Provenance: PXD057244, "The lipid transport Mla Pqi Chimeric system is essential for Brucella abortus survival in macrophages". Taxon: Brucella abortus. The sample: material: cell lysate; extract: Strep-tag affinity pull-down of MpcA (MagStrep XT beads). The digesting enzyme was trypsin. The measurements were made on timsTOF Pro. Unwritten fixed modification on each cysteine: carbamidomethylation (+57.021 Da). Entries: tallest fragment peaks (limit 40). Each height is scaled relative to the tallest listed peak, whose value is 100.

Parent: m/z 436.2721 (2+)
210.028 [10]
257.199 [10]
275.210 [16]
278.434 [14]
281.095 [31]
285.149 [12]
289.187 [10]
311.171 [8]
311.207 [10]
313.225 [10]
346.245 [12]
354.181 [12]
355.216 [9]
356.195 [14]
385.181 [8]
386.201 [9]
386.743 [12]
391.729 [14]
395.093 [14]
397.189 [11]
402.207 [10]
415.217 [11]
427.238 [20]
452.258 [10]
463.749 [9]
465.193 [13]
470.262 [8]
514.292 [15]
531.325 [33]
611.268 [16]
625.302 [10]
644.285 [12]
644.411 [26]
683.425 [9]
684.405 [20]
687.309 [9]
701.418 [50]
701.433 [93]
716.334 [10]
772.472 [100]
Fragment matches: 275.210 y2+, 346.245 y3+, 531.325 y5+, 644.411 y6+, 701.433 y7+, 772.472 y8+, 386.743 y8++, 257.199 y2-H2O+, 514.292 y5-NH3+, 684.405 y7-NH3+, 356.195 int. AGLN
Leading candidate: VAGLNAAKK (99%)
Chemical formula: C38H70N12O11
Precursor error: +1.1 ppm
Matched intensity: 48%
Bond coverage: 6 of 8
Protein match: Transketolase (tkt, Q57BF3)
Location: 295-303
Protein's organism: Brucella abortus
Observed mass: 870.530 Da
Order not fixed by the main ion series: N5-A6